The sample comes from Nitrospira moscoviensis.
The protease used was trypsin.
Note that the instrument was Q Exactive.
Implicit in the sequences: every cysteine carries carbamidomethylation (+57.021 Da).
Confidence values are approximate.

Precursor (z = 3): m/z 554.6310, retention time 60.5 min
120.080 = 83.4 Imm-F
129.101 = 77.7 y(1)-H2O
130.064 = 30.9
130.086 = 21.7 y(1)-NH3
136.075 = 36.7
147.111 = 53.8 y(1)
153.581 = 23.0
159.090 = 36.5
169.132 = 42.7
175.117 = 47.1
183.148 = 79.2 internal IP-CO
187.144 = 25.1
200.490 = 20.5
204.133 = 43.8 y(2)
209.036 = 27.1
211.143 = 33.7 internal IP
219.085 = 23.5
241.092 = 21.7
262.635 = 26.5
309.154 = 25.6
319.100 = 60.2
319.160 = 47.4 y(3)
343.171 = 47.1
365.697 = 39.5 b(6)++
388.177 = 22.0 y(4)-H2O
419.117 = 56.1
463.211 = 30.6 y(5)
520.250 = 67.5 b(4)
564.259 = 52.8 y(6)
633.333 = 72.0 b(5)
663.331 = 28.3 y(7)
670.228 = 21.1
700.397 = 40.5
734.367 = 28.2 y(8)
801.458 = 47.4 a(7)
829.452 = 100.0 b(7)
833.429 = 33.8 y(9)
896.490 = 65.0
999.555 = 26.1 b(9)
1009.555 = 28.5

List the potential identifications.
SRFEIPVVAVTGSN[+0.9840]GK, confident